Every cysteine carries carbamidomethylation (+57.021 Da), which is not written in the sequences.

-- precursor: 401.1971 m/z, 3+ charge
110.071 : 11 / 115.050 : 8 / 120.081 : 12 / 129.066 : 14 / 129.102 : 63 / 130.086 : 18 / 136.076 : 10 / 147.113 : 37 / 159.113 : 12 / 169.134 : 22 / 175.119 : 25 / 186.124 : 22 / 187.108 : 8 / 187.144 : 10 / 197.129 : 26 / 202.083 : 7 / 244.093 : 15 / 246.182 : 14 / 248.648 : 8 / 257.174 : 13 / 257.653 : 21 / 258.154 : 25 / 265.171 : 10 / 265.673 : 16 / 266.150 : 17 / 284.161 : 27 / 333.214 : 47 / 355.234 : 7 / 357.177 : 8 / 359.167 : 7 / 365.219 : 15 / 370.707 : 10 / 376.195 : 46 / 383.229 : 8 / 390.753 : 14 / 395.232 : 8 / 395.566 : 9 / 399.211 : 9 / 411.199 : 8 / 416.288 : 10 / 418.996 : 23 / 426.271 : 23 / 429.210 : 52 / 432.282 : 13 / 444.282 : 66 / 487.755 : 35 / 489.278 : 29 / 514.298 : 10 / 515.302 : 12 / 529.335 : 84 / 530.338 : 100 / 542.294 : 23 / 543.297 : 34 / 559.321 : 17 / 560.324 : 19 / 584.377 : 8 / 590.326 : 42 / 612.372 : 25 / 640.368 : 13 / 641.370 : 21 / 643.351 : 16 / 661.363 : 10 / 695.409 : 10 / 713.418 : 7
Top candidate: SNLNMGSVSHR (prob. 90%)
Formula: C47H80N18O17S
Error: +2.1 ppm
Bonds covered: 4 of 10
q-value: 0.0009
Residues whose order the peaks leave open: S1-N2, L3-N4, M5-V8, S9-H10
Labelled peaks: b4 at 429.210; y1 at 175.119; immonium H at 110.071; y3 at 399.211; b4-H2O at 411.199; b2 at 202.083

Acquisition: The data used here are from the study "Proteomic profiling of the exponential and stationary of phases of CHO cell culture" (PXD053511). The sample under study is from Cricetulus griseus. Experimental condition: strain: CHO-K1GS (non-antibody producing); material: cell pellet; medium: CD FortiCHO with 4 mM L-glutamine; treatment: cycloheximide before harvest; dose: 100 µg/ml for 5 min; time: 96 h (exponential phase). enzyme=trypsin. Acquisition: HCD on Orbitrap Eclipse.